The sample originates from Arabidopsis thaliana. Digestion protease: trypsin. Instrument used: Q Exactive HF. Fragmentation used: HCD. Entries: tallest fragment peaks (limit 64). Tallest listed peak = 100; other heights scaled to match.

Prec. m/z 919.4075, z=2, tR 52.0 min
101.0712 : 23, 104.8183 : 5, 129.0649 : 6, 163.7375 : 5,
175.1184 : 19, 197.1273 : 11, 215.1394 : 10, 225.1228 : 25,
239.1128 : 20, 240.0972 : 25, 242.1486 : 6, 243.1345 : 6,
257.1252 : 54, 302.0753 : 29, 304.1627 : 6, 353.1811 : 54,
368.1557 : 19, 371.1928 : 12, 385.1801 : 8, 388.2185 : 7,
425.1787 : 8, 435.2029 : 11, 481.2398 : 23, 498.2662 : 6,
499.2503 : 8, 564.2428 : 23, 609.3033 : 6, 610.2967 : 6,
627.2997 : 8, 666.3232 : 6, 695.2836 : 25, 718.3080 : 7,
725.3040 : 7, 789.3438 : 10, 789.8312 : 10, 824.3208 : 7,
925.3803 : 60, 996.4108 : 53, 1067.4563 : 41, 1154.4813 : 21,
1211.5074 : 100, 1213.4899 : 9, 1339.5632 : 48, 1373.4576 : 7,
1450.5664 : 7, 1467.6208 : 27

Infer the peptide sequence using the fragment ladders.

In neutral form, the 2+ precursor at m/z 919.4075 has a mass of 1836.800 Da.

y-ion ladder, read starting at the C-terminus, from H2O plus a proton (19.018):
y1 175.1184: +156.1006 = R
y2 304.1627: +129.0443 = E
y3 435.2029: +131.0402 = M
y4 564.2428: +129.0399 = E
y5 695.2836: +131.0408 = M
y6 824.3208: +129.0372 = E
y7 925.3803: +101.0595 = T
y8 996.4108: +71.0305 = A
y9 1067.4563: +71.0455 = A
y10 1154.4813: +87.0250 = S
y11 1211.5074: +57.0261 = G
y12 1339.5632: +128.0558 = Q
y13 1467.6208: +128.0576 = Q
How far from the last y ion to MH+? 370.19 = an unassigned stretch

From the N-terminus, the b series, with one proton (1.007) as its origin:
b2 243.1345: +242.1272 = a gap that may be E + L/I, or K + N (this step gives no order)
b3 371.1928: +128.0583 = Q
b4 499.2503: +128.0575 = Q
b5 627.2997: +128.0494 = Q

That gives {242.1272}QQQGSAATEMEMER; these steps do not settle the rest.

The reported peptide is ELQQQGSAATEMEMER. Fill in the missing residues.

242.1272 Da is EL, whose residues add up to 242.127.
Peptide mass: 1836.798 Da (calculated).

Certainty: confident, 99%
Peaks accounted for:
y11 1211.5074
y7 925.3803
int(QQ) 257.1252
b3-H2O 353.1811
y8 996.4108
y12 1339.5632
y9 1067.4563
y13 1467.6208
b2-H2O 225.1228
y5 695.2836
y4 564.2428
imm Q 101.0712
b4-H2O 481.2398
y10 1154.4813
y1 175.1184
b3 371.1928
y3 435.2029
a2 215.1394
y14-NH3^2+ 789.8312
y14-H2O^2+ 789.3438
b4 499.2503
b5 627.2997
int(QQQ) 385.1801
y6 824.3208
y13-H2O^2+ 725.3040
b6-H2O 666.3232
b5-H2O 609.3033
b2 243.1345
int(LQQQ) 498.2662
y2 304.1627
int(LQ) 242.1486